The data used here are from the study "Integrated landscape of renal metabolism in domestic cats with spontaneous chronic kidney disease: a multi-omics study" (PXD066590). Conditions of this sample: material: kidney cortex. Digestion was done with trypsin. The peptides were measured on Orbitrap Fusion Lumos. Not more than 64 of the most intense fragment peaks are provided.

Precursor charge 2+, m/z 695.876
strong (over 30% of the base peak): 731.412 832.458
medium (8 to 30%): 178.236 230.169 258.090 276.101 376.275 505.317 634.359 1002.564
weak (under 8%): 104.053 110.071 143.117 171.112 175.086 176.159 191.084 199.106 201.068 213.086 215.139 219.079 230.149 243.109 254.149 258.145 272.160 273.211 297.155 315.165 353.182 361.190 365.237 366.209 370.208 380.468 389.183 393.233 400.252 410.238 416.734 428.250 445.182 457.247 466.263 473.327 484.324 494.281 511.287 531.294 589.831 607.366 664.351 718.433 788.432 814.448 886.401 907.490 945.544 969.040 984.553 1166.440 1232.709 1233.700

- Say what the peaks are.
  - 104.053: imm. M
- 143.117: internal GL-CO
- 171.112: internal GL
- 191.084: a(2)
- 199.106: internal TP
- 201.068: b(2)-H2O
- 215.139: internal LT
- 219.079: b(2)
- 230.169: cleaved tag
- 254.149: internal GLT-H2O
- 258.090: b(3)-H2O
- 258.145: internal SGL
- 272.160: internal GLT
- 276.101: b(3)
- 315.165: internal SGLG
- 361.190: a(4)
- 376.275: y(1)
- 389.183: b(4)
- 416.734: y(5) 2+
- 505.317: y(2)
- 634.359: y(3)
- 731.412: y(4)
- 814.448: y(5)-H2O
- 832.458: y(5)
- 945.544: y(6)
- 984.553: y(7)-H2O
- 1002.564: y(7)

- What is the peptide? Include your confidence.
  MSGLGLTPEEK[TMT6plex]
Assignment confidence: secure, 99%
Lower-ranked matches: n/a

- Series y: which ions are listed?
  y1, y2, y3, y4, y5, y6 and y7.